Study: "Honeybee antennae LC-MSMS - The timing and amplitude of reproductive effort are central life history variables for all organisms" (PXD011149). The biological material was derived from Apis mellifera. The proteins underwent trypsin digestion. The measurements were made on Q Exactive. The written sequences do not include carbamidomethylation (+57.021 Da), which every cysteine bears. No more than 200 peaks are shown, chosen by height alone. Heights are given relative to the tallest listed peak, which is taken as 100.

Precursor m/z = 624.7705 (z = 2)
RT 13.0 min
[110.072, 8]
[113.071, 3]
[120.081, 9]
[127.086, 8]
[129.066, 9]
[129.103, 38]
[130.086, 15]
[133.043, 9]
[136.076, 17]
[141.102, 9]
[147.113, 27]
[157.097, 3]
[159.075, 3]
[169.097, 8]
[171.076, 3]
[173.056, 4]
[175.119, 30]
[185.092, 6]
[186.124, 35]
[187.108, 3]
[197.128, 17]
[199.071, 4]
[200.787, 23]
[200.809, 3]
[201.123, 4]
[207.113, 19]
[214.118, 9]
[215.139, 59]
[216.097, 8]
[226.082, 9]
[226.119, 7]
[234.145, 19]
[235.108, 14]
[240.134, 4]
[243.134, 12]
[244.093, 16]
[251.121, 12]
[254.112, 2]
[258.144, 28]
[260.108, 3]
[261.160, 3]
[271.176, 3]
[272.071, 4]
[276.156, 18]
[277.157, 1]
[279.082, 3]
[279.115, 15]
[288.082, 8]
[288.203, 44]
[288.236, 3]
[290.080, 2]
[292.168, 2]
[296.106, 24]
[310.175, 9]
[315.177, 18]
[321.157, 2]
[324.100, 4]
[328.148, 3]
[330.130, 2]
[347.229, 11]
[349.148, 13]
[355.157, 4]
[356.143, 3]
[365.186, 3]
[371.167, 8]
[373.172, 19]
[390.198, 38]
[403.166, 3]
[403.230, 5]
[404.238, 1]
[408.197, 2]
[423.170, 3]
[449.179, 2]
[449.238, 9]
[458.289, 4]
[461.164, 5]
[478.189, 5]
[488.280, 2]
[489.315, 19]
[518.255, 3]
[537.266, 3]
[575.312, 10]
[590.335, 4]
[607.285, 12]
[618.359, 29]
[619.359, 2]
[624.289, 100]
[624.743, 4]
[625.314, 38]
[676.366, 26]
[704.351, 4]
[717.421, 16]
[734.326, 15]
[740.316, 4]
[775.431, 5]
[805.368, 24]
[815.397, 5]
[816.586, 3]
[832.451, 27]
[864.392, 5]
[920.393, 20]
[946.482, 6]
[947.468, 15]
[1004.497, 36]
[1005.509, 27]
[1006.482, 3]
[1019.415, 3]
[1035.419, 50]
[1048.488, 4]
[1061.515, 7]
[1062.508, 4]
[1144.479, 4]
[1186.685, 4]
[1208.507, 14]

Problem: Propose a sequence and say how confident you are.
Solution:
* NVDDASEDDLR | near certain

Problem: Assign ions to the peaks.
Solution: 175.119: y1+; 186.124: a2+; 214.118: b2+; 271.176: y2-NH3+; 288.203: y2+; 403.230: y3+; 404.238: y3+ isotope; 518.255: y4+; 734.326: y6+; 805.368: y7+; 920.393: y8+; 1035.419: y9+
Probable co-eluting peptide: EIGDDVESVKR (2+), giving 243.134: b2+; 489.315: y4+; 618.359: y5+; 717.421: y6+; 832.451: y7+; 1004.497: y9+